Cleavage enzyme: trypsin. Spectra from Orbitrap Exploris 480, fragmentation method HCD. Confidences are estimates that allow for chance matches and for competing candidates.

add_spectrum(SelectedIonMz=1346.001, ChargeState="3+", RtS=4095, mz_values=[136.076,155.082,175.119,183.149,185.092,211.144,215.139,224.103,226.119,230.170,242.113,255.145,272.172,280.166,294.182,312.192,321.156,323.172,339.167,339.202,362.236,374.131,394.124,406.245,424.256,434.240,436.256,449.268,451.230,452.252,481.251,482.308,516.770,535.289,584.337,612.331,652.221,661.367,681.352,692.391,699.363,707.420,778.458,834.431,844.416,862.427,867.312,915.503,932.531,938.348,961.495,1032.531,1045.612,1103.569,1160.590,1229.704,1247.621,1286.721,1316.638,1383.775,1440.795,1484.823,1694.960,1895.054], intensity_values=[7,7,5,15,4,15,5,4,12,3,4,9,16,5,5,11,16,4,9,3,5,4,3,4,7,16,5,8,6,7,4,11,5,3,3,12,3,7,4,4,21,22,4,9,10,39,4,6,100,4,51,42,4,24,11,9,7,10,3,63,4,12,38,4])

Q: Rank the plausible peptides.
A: [TMTpro]-GSYSYVAAGSSGNDYDLMAQPITPGPSIPGAPQPIPR
Confidence: 99%
Other contenders: none found

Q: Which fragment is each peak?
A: 136.076 (immonium Y), 155.082 (int PG), 175.119 (y1), 183.149 (int PI-CO), 185.092 (int PS), 211.144 (int PI), 215.139 (int IT), 224.103 (int GPS-H2O), 226.119 (int QP), 242.113 (int GPS), 255.145 (y2-NH3), 272.172 (y2), 294.182 (int PIT-H2O), 312.192 (int PIT), 323.172 (int PQP), 339.167 (int PGPS), 339.202 (int QPI), 362.236 (b1), 374.131 (int SGND), 394.124 (int DYD), 436.256 (int PQPI), 449.268 (b2), 451.230 (int PGAPQ), 452.252 (int PGPSI), 482.308 (y4), 584.337 (a3), 612.331 (b3), 681.352 (b4-H2O), 692.391 (y14++), 699.363 (b4), 707.420 (y6), 778.458 (y7), 834.431 (a5), 844.416 (b5-H2O), 862.427 (b5), 915.503 (y9-NH3), 932.531 (y9), 961.495 (b6), 1032.531 (b7), 1045.612 (y10), 1103.569 (b8), 1160.590 (b9), 1229.704 (y12), 1247.621 (b10), 1286.721 (y13), 1316.638 (b11-H2O), 1383.775 (y14), 1484.823 (y15), 1694.960 (y17)

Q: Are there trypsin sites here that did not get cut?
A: There are none.